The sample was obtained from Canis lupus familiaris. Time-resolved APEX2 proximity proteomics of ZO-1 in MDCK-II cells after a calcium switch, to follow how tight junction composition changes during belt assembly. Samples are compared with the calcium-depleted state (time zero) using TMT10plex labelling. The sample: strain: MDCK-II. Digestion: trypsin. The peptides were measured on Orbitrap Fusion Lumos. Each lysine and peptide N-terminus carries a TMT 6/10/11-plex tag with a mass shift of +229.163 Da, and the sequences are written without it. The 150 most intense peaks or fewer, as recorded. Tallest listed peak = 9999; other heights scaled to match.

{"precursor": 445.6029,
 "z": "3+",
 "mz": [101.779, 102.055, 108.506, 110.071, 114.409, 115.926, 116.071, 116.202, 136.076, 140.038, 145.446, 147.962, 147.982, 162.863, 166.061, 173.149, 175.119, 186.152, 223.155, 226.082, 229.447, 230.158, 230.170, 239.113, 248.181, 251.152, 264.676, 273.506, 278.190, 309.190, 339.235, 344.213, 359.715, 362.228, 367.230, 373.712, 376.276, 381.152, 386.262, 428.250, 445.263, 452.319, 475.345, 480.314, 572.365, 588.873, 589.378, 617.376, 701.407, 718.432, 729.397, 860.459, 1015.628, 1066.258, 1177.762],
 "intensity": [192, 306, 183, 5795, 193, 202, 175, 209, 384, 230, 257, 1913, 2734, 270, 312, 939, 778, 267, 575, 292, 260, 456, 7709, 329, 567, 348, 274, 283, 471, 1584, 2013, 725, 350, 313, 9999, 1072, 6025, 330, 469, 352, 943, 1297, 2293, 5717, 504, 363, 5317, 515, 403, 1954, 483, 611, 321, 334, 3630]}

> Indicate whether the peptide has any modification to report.
No modification to report.

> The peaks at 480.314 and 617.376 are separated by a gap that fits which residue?
It works out to 137.062, which fits histidine (H) (residue mass 137.059).

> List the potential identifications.
HIHENVK
Chance of being right: 0.99

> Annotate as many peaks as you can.
367.230 (b1); 230.170 (cleaved tag); 376.276 (y1); 110.071 (immonium H); 480.314 (b2); 475.345 (y2); 339.235 (a1); 718.432 (y4); 309.190 (b3(2+)); 452.319 (a2); 373.712 (b4(2+)); 860.459 (b5); 223.155 (internal IH-CO); 617.376 (b3); 572.365 (y3-NH3); 701.407 (y4-NH3); 428.250 (y5(2+)); 251.152 (internal IH); 381.152 (internal HEN); 102.055 (immonium E)

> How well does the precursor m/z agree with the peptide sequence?
Taking 445.6030 as the calculated m/z, the error equals -0.3 ppm.

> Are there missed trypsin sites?
None.

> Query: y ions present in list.
y1, y2, y4 and y5.

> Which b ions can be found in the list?
b1, b2, b3, b4 and b5.